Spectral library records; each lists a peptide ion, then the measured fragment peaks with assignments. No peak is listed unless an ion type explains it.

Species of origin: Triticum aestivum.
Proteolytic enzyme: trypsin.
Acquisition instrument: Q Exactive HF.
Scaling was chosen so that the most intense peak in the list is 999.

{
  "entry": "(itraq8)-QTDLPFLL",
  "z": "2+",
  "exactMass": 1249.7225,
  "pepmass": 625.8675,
  "ions": [[1006.547, 312, "b(6)"], [978.550, 106, "a(6)"], [859.480, 91, "b(5)"], [762.426, 899, "b(4)"], [744.418, 29, "b(4)-H2O"], [734.429, 109, "a(4)"], [649.342, 999, "b(3)"], [631.331, 58, "b(3)-H2O"], [534.316, 41, "b(2)"], [489.307, 35, "y(4)"], [433.268, 218, "b(1)"], [405.274, 23, "a(1)"], [358.212, 50, "internal LPF"], [305.209, 36, "cleaved tag"], [261.159, 22, "internal FL"], [245.185, 191, "y(2)"], [245.128, 207, "internal PF"], [217.133, 298, "internal PF-CO"], [217.082, 23, "internal TD"], [211.144, 24, "internal LP"], [183.149, 26, "internal LP-CO"], [132.101, 46, "y(1)"], [101.071, 101, "Imm-Q"]]
}
Chance of being right: 99%

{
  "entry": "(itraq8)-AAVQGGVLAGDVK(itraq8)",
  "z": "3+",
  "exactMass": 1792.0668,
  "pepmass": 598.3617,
  "ions": [[1000.593, 40, "b(8)"], [906.549, 91, "y(6)"], [887.520, 712, "b(7)"], [859.522, 122, "a(7)"], [793.467, 230, "y(5)"], [788.451, 999, "b(6)"], [731.428, 105, "b(5)"], [722.430, 492, "y(4)"], [674.409, 210, "b(4)"], [665.406, 98, "y(3)"], [550.382, 303, "y(2)"], [546.351, 364, "b(3)"], [518.355, 59, "a(3)"], [451.315, 494, "y(1)"], [447.283, 402, "b(2)"], [419.286, 46, "a(2)"], [376.247, 214, "b(1)"], [305.208, 94, "cleaved tag"], [244.092, 80, "internal AGD"], [214.117, 42, "internal GGV"], [185.128, 58, "internal LA"], [157.133, 85, "internal LA-CO"], [129.065, 40, "internal AG"], [101.071, 79, "Imm-Q"]]
}
Chance of being right: 99%

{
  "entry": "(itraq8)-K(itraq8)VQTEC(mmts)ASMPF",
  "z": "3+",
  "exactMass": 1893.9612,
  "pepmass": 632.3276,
  "ions": [[964.635, 22, "b(3)"], [836.572, 39, "b(2)"], [807.909, 20, "b(9)-H2O++"], [751.399, 147, "b(8)++"], [742.392, 306, "b(8)-H2O++"], [737.507, 66, "b(1)"], [707.882, 177, "b(7)++"], [672.363, 189, "b(6)++"], [597.865, 209, "b(5)++"], [588.857, 34, "b(5)-H2O++"], [533.342, 47, "b(4)++"], [524.337, 38, "b(4)-H2O++"], [482.819, 139, "b(3)++"], [418.789, 68, "b(2)++"], [394.179, 21, "y(3)"], [369.257, 77, "b(1)++"], [305.209, 60, "cleaved tag"], [263.138, 999, "y(2)"], [166.086, 27, "y(1)"], [104.053, 104, "Imm-M"]]
}
Chance of being right: 99%

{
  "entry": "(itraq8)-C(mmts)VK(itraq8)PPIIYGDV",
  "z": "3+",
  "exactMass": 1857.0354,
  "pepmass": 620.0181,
  "ions": [[985.564, 119, "b(3)"], [873.465, 87, "y(8)"], [703.428, 173, "b(7)++"], [646.883, 390, "b(6)++"], [553.274, 136, "b(2)"], [541.817, 147, "b(4)++"], [525.279, 54, "a(2)"], [493.289, 999, "b(3)++"], [454.204, 201, "b(1)"], [453.197, 70, "y(4)"], [421.280, 109, "internal PPII"], [336.118, 175, "internal YGD"], [308.196, 159, "internal PPI"], [305.210, 159, "cleaved tag"], [290.134, 73, "y(3)"], [233.113, 212, "y(2)"], [136.075, 653, "Imm-Y"]]
}
Chance of being right: 99%

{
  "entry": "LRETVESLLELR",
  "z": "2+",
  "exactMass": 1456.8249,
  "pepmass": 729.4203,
  "ions": [[1188.646, 322, "y(10)"], [1170.631, 566, "b(10)"], [1142.637, 242, "a(10)"], [1059.607, 174, "y(9)"], [1041.588, 178, "b(9)"], [1013.598, 91, "a(9)"], [958.555, 146, "y(8)"], [928.509, 235, "b(8)"], [900.513, 206, "a(8)"], [859.487, 288, "y(7)"], [815.427, 176, "b(7)"], [720.915, 137, "parent-H2O++ isotope"], [720.413, 88, "parent-H2O++"], [483.258, 95, "b(4)-NH3"], [408.217, 77, "b(7)++"], [382.207, 116, "b(3)-NH3"], [288.202, 885, "y(2)"], [271.176, 200, "y(2)-NH3"], [270.192, 94, "b(2)"], [253.165, 590, "b(2)-NH3"], [175.119, 999, "y(1)"], [158.092, 193, "y(1)-NH3"], [112.087, 129, "Imm-R-NH3"], [102.055, 122, "Imm-E"]]
}
Chance of being right: 99%